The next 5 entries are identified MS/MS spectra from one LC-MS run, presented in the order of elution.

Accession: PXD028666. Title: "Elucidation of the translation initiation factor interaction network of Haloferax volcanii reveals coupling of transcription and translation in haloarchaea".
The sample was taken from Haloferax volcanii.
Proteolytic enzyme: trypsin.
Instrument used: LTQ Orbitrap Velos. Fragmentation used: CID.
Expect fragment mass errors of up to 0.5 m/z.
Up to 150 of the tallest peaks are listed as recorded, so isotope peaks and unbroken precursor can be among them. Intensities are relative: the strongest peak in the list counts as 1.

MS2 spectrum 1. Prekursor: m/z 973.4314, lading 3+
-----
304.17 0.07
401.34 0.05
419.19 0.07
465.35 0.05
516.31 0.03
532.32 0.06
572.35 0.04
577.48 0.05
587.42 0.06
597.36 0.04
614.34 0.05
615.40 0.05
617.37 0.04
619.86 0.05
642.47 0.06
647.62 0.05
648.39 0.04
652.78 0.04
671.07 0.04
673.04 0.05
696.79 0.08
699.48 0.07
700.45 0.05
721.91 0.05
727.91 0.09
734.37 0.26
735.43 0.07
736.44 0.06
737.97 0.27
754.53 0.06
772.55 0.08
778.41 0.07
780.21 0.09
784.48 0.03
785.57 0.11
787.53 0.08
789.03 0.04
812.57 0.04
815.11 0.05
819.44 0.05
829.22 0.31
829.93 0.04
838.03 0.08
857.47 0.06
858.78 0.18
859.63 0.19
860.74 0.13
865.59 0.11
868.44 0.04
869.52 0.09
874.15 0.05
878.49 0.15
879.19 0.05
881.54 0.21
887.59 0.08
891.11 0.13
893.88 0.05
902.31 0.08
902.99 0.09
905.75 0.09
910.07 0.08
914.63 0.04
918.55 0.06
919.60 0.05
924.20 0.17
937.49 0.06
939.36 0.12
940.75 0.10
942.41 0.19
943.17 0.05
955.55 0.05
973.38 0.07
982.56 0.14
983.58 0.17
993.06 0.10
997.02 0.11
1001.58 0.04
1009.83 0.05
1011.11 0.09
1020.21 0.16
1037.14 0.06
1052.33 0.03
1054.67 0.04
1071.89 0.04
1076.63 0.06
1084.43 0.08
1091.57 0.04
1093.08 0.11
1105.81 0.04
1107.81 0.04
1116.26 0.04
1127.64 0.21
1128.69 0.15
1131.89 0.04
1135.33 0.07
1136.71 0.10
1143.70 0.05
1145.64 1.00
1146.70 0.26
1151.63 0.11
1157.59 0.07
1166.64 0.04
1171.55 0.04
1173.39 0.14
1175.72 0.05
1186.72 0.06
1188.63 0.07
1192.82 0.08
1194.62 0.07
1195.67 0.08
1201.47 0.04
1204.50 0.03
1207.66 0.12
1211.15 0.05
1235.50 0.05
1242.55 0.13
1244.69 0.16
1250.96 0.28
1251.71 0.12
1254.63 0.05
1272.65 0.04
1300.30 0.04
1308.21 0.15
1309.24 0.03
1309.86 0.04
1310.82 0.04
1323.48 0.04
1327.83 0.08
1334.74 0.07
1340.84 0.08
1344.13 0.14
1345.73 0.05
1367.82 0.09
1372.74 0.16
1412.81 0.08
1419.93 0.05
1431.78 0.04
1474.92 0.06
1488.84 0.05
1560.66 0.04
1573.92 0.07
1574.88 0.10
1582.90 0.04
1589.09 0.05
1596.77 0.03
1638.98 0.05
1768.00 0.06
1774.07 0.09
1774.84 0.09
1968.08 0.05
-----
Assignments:
* 401.34 = y3-H2O
* 532.32 = y4
* 617.37 = b6
* 734.37 = y6
* 735.43 = y6 M+1
* 737.97 = b14++
* 787.53 = b15++
* 838.03 = b16++
* 878.49 = b17-H2O++
* 881.54 = y7 or y15++
* 887.59 = b17++
* 982.56 = y8
* 983.58 = b10-H2O
* 1001.58 = b10
* 1093.08 = b20++
* 1116.26 = y19++
* 1127.64 = b21-H2O++ or y9-H2O
* 1136.71 = b21++
* 1145.64 = y9
* 1146.70 = y9 M+1
* 1151.63 = y20++
* 1157.59 = b11
* 1244.69 = y10
* 1250.96 = b23++
* 1251.71 = y22++
* 1272.65 = b12
* 1308.21 = b24++
* 1345.73 = y11
* 1372.74 = b25++
* 1573.92 = b15
* 1774.07 = b17
Best match: SVDDAEAEAIRDSDVTVYTM[+15.9949]SDIDER (prob. 0.99)
Formula: C118H188N32O52S | Monoisotopic mass: 2917.2771 Da

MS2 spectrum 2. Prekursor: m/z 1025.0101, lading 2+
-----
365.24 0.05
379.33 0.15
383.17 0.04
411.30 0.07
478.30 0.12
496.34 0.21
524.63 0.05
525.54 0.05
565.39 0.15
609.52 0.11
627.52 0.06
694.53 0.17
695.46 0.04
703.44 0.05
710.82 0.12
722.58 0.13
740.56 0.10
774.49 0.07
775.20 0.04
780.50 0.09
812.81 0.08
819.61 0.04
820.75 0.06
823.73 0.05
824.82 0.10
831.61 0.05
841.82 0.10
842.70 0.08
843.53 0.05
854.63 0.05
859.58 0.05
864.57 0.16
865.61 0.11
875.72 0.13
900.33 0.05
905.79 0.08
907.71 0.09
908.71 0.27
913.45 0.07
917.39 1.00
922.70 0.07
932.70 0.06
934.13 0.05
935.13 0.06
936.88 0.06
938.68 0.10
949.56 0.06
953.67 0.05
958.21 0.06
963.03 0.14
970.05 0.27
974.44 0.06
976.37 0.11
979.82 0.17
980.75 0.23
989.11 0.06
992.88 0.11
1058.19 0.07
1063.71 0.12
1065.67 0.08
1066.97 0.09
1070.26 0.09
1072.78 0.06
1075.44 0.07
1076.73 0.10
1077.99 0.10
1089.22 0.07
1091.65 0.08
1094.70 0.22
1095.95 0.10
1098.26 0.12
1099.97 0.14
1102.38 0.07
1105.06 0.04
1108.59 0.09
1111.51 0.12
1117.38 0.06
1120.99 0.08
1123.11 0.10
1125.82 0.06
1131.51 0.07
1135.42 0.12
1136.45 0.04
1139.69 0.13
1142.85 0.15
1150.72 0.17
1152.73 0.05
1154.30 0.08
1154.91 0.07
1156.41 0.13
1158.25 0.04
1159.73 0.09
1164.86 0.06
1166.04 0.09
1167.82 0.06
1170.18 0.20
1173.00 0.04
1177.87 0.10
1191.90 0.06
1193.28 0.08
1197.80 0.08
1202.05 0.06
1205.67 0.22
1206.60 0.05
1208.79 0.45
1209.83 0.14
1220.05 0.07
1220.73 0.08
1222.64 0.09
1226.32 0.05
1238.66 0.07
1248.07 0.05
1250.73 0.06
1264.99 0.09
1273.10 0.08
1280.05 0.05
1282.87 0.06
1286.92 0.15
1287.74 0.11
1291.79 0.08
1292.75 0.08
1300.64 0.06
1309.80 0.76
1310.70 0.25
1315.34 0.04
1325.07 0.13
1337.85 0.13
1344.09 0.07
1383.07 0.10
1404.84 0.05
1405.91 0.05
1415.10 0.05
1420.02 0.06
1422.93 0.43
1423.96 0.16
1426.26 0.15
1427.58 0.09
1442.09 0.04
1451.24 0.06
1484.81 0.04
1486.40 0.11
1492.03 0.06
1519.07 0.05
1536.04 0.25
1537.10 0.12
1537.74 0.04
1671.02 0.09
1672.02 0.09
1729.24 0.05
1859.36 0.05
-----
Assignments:
* 379.33 = y3
* 478.30 = y4
* 496.34 = b5-H2O
* 565.39 = y5
* 609.52 = b6-H2O
* 627.52 = b6
* 694.53 = y6
* 695.46 = y6 M+1
* 722.58 = b7-H2O
* 740.56 = b7
* 823.73 = b8-H2O
* 841.82 = b8
* 864.57 = y8
* 917.39 = y17++
* 938.68 = b9-NH3
* 979.82 = y9
* 1076.73 = y10-H2O
* 1094.70 = y10
* 1167.82 = b11-H2O
* 1208.79 = y11
* 1209.83 = y11 M+1
* 1291.79 = y12-H2O
* 1309.80 = y12
* 1310.70 = y12 M+1
* 1337.85 = b13-H2O
* 1404.84 = y13-H2O
* 1422.93 = y13
* 1423.96 = y13 M+1
* 1484.81 = b14
* 1536.04 = y14
* 1537.10 = y14 M+1
* 1671.02 = b16
* 1672.02 = b16 M+1
Best match: SEPSILLTNDDGIESVGFR (prob. 0.99)
Formula: C88H141N23O33 | Monoisotopic mass: 2048.0062 Da

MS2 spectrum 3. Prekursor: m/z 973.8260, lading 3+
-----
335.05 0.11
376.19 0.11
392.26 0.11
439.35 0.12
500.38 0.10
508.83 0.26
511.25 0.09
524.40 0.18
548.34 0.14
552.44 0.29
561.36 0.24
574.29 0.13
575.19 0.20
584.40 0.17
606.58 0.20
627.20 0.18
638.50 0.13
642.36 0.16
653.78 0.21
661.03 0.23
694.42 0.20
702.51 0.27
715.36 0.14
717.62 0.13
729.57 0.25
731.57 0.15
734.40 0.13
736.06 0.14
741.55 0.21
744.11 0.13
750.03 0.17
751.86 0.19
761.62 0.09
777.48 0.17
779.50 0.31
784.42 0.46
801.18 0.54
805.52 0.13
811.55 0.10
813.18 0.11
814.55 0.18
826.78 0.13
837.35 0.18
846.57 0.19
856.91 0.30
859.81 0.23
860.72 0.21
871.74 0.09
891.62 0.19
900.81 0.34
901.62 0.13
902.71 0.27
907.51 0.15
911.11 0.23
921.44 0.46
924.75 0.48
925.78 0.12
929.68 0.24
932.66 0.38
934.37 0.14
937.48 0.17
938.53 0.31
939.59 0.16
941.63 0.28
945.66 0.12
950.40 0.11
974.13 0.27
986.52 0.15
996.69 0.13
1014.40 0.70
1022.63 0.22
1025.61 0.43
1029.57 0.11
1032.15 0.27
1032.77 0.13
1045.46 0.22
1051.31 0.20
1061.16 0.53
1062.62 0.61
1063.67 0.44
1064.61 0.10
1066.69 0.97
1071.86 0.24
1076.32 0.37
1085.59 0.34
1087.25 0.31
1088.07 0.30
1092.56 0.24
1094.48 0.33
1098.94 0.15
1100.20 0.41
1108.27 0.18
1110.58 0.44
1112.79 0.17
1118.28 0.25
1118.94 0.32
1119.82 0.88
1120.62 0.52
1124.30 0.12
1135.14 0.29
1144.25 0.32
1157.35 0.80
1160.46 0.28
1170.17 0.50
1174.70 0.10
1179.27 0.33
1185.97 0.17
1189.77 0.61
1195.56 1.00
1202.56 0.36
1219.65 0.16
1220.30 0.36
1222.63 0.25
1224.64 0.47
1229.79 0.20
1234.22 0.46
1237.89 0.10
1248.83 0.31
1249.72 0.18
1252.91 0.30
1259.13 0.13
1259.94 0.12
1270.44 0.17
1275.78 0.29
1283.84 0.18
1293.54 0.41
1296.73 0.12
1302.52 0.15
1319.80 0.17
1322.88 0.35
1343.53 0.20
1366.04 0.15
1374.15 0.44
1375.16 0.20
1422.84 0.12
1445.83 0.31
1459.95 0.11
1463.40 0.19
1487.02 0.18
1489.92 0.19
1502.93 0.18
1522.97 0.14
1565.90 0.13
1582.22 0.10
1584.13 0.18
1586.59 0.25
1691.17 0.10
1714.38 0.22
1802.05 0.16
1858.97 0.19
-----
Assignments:
* 335.05 = b3
* 552.44 = y4
* 694.42 = b13++
* 779.50 = y6
* 801.18 = b15++
* 846.57 = b8
* 900.81 = b17++
* 929.68 = b18++
* 1062.62 = y9
* 1063.67 = y9 M+1
* 1087.25 = y20++
* 1179.27 = y22++
* 1248.83 = y11
* 1249.72 = y11 M+1
* 1293.54 = y24++
* 1319.80 = y12
Best match: NGYVEAIVLNKEGNVAEGPGENIFMVR (prob. 0.99)
Formula: C128H203N35O41S | Monoisotopic mass: 2918.4596 Da

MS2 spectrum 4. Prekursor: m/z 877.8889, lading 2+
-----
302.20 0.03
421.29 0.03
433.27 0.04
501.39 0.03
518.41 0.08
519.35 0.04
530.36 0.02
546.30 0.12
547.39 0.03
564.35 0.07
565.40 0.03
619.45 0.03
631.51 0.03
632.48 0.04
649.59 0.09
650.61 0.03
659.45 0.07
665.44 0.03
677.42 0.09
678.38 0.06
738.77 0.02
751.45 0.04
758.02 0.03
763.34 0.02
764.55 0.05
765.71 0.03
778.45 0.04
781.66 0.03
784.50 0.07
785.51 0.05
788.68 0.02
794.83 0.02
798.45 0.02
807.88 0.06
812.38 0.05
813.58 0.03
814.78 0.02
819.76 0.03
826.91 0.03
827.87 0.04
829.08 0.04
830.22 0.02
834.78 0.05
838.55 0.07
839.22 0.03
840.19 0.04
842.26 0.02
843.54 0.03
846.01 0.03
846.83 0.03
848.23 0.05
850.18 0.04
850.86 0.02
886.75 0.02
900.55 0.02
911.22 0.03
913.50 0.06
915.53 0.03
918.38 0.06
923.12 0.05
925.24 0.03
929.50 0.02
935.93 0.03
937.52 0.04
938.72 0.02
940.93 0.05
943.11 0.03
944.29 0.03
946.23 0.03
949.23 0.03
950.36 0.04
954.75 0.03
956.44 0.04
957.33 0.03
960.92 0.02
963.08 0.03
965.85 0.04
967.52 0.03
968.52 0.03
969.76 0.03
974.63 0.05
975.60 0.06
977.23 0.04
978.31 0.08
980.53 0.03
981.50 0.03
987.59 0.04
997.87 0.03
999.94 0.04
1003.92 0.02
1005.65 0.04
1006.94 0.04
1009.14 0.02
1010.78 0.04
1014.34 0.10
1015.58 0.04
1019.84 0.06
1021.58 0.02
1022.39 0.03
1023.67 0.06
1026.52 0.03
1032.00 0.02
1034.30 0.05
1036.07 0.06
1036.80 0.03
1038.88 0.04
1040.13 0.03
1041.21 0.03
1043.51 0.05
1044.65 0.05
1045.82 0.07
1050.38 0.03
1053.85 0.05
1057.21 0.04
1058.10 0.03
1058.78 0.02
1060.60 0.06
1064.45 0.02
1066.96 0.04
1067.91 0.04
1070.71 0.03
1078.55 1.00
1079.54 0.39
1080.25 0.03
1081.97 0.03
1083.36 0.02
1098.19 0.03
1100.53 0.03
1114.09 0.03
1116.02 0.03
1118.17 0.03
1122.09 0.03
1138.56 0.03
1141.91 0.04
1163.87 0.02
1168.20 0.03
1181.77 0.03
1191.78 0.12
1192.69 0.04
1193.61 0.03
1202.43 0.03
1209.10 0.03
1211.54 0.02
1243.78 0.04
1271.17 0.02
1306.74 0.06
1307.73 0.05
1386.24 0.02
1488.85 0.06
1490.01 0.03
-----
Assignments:
* 302.20 = b3
* 546.30 = b5-H2O
* 547.39 = b5-H2O M+1
* 564.35 = b5
* 565.40 = b5 M+1
* 649.59 = a6
* 659.45 = b6-H2O
* 677.42 = b6
* 751.45 = y6
* 981.50 = y8
* 1060.60 = y9-H2O
* 1078.55 = y9
* 1079.54 = y9 M+1
* 1191.78 = y10
* 1192.69 = y10 M+1
* 1306.74 = y11
* 1307.73 = y11 M+1
* 1488.85 = b13
* 1490.01 = b13 M+1
Best match: MGLFDIPDDSHLFTM[+15.9949] (prob. 0.98)
Formula: C78H115N17O25S2 | Monoisotopic mass: 1753.7691 Da

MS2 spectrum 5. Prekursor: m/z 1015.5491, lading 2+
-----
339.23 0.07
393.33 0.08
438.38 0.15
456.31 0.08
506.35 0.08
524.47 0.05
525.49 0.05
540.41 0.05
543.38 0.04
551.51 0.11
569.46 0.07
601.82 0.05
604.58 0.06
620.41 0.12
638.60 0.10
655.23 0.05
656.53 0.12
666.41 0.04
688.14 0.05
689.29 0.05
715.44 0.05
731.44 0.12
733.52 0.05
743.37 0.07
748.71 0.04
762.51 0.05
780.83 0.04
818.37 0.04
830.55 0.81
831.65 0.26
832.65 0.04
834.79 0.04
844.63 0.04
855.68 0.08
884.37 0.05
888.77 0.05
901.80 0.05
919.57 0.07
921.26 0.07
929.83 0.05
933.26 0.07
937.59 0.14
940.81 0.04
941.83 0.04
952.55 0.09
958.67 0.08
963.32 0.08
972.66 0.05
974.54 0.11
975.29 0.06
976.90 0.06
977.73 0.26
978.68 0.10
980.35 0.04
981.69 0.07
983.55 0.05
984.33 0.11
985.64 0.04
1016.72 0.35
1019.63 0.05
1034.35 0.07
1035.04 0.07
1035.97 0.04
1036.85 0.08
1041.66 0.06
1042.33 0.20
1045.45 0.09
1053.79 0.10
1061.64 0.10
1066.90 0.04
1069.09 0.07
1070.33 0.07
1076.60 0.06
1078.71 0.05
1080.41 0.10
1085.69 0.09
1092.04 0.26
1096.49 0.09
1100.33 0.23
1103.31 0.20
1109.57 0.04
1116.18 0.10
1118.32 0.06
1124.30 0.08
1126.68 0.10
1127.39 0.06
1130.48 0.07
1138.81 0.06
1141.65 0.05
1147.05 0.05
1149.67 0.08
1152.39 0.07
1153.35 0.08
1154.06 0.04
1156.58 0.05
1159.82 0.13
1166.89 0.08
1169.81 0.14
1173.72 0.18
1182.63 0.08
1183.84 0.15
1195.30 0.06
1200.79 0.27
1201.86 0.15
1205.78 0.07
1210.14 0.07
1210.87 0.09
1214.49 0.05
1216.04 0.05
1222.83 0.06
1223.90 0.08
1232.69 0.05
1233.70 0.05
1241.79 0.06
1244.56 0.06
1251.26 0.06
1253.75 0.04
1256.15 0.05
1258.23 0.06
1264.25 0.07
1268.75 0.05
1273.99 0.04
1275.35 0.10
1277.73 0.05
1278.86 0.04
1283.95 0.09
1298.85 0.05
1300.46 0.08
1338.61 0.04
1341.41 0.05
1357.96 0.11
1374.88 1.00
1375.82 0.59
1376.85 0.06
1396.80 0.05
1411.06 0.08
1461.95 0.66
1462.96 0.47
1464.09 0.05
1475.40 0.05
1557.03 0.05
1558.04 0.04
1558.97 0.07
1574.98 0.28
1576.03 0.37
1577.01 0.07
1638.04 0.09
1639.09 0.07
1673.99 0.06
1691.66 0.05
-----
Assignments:
* 393.33 = y3
* 438.38 = b5-H2O
* 456.31 = b5
* 506.35 = y4
* 551.51 = b6-H2O
* 569.46 = b6
* 620.41 = y5
* 638.60 = b7-H2O
* 656.53 = b7
* 731.44 = y12++
* 733.52 = y6
* 830.55 = y7
* 831.65 = y7 M+1
* 937.59 = y16++
* 977.73 = y8
* 978.68 = y8 M+1
* 1053.79 = b10
* 1183.84 = b11-NH3
* 1200.79 = b11
* 1201.86 = b11 M+1
* 1277.73 = y10
* 1278.86 = y10 M+1
* 1374.88 = y11
* 1375.82 = y11 M+1
* 1411.06 = b13
* 1461.95 = y12
* 1462.96 = y12 M+1
* 1557.03 = y13-H2O
* 1574.98 = y13
* 1638.04 = b15
* 1639.09 = b15 M+1
* 1673.99 = y14
Best match: GVVTVISPWNFPLNLSMR (prob. 0.99)
Formula: C94H148N24O24S | Monoisotopic mass: 2029.0819 Da